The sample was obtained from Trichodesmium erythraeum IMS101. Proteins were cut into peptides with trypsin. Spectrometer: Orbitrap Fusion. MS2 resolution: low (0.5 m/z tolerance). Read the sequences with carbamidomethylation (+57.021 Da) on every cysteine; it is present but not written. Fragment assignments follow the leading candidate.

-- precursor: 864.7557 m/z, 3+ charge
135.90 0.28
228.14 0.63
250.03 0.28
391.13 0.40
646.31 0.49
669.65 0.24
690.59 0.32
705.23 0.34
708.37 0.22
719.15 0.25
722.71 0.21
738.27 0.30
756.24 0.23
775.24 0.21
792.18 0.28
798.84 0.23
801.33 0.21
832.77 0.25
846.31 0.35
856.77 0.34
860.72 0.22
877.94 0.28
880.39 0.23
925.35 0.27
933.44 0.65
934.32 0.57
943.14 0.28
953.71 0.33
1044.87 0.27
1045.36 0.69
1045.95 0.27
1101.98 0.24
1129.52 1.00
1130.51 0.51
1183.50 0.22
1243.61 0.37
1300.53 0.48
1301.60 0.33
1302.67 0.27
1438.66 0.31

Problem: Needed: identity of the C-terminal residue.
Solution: Arginine [R].

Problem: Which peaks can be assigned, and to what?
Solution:
Y immonium 135.90
b2 228.14
b3 391.13
y6 646.31
y14++ 719.15
b6-H2O or y7 775.24
y15++ 801.33
y8 846.31
y9 933.44
y19++ 1045.36
y20++ 1101.98
y11 1129.52
y11 iso1 1130.51
y21++ 1183.50
y12 1243.61
y13 1300.53
y13 iso1 1301.60

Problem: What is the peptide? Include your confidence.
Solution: INYLCEAQYHGNPVSAEGSLLTR
Estimated confidence: 0.99
Could also be: n/a

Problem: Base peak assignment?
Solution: At m/z 1129.52: y11, corresponding to the last 11 residues (PVSAEGSLLTR), charge 1+.